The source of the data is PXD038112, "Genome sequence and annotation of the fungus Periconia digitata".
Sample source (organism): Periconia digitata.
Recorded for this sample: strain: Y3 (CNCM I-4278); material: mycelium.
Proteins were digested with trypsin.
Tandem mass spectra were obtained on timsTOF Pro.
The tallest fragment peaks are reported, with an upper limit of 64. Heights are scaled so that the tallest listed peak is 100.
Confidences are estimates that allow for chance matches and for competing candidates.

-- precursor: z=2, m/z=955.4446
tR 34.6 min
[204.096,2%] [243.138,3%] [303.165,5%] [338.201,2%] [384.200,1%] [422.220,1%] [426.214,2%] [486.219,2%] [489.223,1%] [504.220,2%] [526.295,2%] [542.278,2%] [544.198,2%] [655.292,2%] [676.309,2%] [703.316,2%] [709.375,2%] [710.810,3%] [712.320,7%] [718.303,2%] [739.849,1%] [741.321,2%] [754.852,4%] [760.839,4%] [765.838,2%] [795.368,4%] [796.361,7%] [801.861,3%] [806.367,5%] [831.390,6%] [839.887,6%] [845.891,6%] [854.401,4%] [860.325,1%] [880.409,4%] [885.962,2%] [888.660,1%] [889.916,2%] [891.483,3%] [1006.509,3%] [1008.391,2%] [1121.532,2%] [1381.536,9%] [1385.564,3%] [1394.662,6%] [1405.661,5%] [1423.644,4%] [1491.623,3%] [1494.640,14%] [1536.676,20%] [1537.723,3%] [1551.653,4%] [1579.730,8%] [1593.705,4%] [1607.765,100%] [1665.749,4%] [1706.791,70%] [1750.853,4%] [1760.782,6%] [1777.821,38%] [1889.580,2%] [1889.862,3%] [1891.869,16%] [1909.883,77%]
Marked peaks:
204.096 y2
303.165 y3
891.483 b8
1006.509 b9
1121.532 b10
1536.676 b13
1706.791 b15
1777.821 b16
338.201 b3-H2O
795.368 b14-H2O(2+)
1760.782 b16-NH3
880.409 b16-H2O(2+)
1909.883 prec
First choice: LLEGLEVHDDDWNAVAN
Match confidence: unlikely
Precursor neutral mass: 1908.875 Da